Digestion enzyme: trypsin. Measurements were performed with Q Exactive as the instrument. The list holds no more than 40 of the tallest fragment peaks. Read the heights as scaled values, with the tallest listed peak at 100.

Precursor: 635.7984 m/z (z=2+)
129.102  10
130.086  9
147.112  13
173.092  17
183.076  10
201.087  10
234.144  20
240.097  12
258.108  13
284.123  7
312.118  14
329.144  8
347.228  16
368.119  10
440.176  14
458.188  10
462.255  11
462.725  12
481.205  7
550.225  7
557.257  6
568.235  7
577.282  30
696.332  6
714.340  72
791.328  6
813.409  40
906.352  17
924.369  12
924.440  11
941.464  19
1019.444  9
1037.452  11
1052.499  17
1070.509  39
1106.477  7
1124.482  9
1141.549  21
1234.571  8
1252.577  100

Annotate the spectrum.
147.112 (y1 +K) | 234.144 (y2 +S) | 347.228 (y3 +L) | 462.255 (y4 +D) | 577.282 (y5 +D) | 714.340 (y6 +H) | 813.409 (y7 +V) | 941.464 (y8 +Q) | 1070.509 (y9 +E) | 1141.549 (y10 +A) | 201.087 (b2 +EA) | 458.188 (b4 +EQ) | 557.257 (b5 +V) | 924.369 (b8 +HDD) | 1037.452 (b9 +L) | 1124.482 (b10 +S) | 129.102 (y1-H2O) | 130.086 (y1-NH3) | 696.332 (y6-H2O) | 924.440 (y8-NH3) | 462.725 (y8-NH3 2+) | 1052.499 (y9-H2O) | 183.076 (b2-H2O) | 312.118 (b3-H2O) | 440.176 (b4-H2O) | 791.328 (b7-H2O) | 906.352 (b8-H2O) | 1019.444 (b9-H2O) | 1106.477 (b10-H2O) | 173.092 (a2) | 240.097 (internal EQ-H2O) | 258.108 (internal EQ) | 329.144 (internal AEQ) | 368.119 (internal HDD) | 481.205 (internal HDDL)

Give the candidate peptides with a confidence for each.
EAEQVHDDLSK (0.99)